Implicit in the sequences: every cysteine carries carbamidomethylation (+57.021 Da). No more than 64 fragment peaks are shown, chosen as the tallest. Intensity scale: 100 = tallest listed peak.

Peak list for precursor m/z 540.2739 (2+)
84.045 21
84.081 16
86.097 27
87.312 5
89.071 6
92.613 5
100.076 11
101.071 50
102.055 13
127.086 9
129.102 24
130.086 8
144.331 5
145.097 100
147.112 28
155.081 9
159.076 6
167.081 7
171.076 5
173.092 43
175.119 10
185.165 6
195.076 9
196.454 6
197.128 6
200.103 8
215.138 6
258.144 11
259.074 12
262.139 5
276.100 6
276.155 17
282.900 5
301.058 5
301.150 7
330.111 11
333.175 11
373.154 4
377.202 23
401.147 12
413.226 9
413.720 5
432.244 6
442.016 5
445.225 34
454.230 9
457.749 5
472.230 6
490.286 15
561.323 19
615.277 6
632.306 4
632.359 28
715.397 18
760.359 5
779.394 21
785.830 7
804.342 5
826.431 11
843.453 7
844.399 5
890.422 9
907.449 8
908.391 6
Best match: TAQM[Oxidation]AALTEK - secure, 99%
Modified residues: oxidation on M4
Elemental formula: C44H78N12O17S
Error: +0.4 ppm
Share of listed intensity explained: 71%
Bonds covered: 8 of 9
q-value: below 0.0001
Order not shown by the fragments: T1-A2
What each peak is: 84.045 [immonium E-H2O]; 84.081 [immonium K-NH3]; 86.097 [immonium L/I]; 101.071 [immonium Q]; 102.055 [immonium E]; 129.102 [y1-H2O]; 130.086 [y1-NH3]; 145.097 [a2]; 147.112 [y1]; 155.081 [b2-H2O]; 173.092 [b2]; 197.128 [int. LT-H2O]; 200.103 [int. AQ]; 215.138 [int. LT]; 258.144 [y2-H2O]; 276.100 [int. QM[Oxidation]]; 276.155 [y2]; 301.150 [b3]; 377.202 [y3]; 445.225 [y8-H2O²⁺]; 454.230 [y8²⁺]; 490.286 [y4]; 561.323 [y5]; 632.359 [y6]; 715.397 [y7-CH4SO]; 779.394 [y7]; 843.453 [y8-CH4SO]; 890.422 [y8-NH3]; 907.449 [y8]

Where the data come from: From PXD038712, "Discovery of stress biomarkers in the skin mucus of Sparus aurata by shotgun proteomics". The biological source of the sample is Sparus aurata. The digest was prepared with trypsin. Acquisition was done on Q Exactive.